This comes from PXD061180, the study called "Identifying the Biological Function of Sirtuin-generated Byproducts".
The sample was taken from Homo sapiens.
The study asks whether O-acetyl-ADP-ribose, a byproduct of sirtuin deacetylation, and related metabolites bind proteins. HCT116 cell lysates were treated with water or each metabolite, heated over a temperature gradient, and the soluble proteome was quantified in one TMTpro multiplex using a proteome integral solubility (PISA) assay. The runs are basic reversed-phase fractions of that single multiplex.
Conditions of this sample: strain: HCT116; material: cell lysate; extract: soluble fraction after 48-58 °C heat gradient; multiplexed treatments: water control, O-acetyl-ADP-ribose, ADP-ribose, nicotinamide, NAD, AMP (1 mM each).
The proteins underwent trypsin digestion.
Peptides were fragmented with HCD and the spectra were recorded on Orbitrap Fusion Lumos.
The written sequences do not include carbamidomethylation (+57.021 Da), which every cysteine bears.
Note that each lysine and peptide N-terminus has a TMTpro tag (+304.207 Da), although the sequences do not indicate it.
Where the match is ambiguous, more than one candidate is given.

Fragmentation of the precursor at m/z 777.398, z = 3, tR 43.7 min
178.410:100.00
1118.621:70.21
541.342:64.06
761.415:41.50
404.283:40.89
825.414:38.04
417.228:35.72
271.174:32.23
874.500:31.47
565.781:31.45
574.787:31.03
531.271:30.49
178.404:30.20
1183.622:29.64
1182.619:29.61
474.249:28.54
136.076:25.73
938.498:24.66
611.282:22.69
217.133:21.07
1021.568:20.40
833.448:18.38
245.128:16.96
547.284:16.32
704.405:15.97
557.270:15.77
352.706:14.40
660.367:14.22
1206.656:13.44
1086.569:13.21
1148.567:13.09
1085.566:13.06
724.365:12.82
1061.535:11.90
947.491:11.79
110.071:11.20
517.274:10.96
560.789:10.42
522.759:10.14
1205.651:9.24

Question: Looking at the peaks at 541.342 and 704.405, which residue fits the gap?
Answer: Delta = 163.063; match: tyrosine (Y) (residue mass 163.063).

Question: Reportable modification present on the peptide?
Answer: Yes. The peptide carries the following: oxidation on M15.

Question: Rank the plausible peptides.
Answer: VHYENNSPFLTITSM(+15.99)TR, high, 99%

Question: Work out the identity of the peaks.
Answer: 1118.62 y10-64, 541.34 b2, 761.42 y7-64, 404.28 b1, 825.41 y7, 417.23 b4(2+), 271.17 b2(2+), 874.50 y8-64, 565.78 b7-18(2+), 574.79 b7(2+), 531.27 b6(2+), 1183.62 y10 M+1, 1182.62 y10, 474.25 b5(2+), 136.08 immonium Y, 938.50 y8, 611.28 y5, 217.13 internal PF-28, 1021.57 y9-64, 833.45 b4, 245.13 internal PF, 547.28 y5-64, 704.41 b3, 352.71 b3(2+), 660.37 y6-64, 1206.66 y11-64 M+1, 1086.57 y9 M+1, 1148.57 b7, 1085.57 y9, 724.37 y6, 1061.54 b6, 947.49 b5, 110.07 immonium H, 522.76 b6-17(2+), 1205.65 y11-64

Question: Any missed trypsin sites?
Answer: No site was missed.

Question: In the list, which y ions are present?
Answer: y5, y6, y7, y8, y9 and y10.

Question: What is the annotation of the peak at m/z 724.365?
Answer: The annotation at m/z 724.365 is y6, which stands for the last 6 residues (ITSMTR), charge 1+.